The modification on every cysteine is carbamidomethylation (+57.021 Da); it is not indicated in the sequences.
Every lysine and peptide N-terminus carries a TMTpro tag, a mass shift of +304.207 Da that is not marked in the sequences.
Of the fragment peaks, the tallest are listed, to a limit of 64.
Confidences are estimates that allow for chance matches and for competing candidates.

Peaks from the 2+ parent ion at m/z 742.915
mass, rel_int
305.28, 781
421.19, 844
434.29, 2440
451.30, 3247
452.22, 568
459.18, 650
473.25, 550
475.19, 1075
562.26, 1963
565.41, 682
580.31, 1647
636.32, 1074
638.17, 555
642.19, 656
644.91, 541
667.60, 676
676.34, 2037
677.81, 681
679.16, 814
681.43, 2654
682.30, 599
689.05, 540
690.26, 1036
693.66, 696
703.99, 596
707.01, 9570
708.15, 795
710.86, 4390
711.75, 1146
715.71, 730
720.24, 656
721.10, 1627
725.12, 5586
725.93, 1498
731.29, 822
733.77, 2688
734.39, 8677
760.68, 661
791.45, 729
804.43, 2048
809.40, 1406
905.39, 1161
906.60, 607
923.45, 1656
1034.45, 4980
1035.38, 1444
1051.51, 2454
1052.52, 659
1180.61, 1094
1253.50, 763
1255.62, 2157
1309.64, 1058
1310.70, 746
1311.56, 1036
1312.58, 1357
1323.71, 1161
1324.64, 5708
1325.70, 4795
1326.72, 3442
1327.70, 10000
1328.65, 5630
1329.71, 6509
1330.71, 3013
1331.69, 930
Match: EQNQTEK
How sure: firm
Runners-up: -
Modified residues: only the fixed ones; Bonds covered: 6 of 6; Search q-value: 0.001; Protein match: Partner and localizer of BRCA2 (PALB2, Q86YC2); Position in protein: 347-353; Precursor neutral mass: 1483.815 Da
Peak assignments:
| m/z | ion |
|---|---|
| 434.29 | b1 or y1-NH3 |
| 451.30 | y1 |
| 452.22 | y1 iso1 |
| 562.26 | b2 |
| 580.31 | y2 |
| 676.34 | b3 |
| 681.43 | y3 |
| 682.30 | y3 iso1 |
| 733.77 | precursor-H2O 2+ |
| 791.45 | y4-H2O |
| 804.43 | b4 |
| 809.40 | y4 |
| 905.39 | b5 |
| 923.45 | y5 |
| 1034.45 | b6 |
| 1035.38 | b6 iso1 |
| 1051.51 | y6 |
| 1052.52 | y6 iso1 |

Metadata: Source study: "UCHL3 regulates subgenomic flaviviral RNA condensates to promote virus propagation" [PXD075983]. The sample was sourced from Homo sapiens. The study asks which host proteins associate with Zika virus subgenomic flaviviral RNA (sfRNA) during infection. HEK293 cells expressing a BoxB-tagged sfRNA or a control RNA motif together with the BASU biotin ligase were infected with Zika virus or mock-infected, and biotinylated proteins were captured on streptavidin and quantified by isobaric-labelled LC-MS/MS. Biotin-labelled proteins captured on streptavidin magnetic beads, eluted by boiling, digested, TMT labelled, peptides fractionated; LC-MS/MS on Q Exactive Orbitrap. The digesting enzyme was trypsin. These are CID spectra acquired on Q Exactive HF. Expect fragment mass errors of up to 0.5 m/z.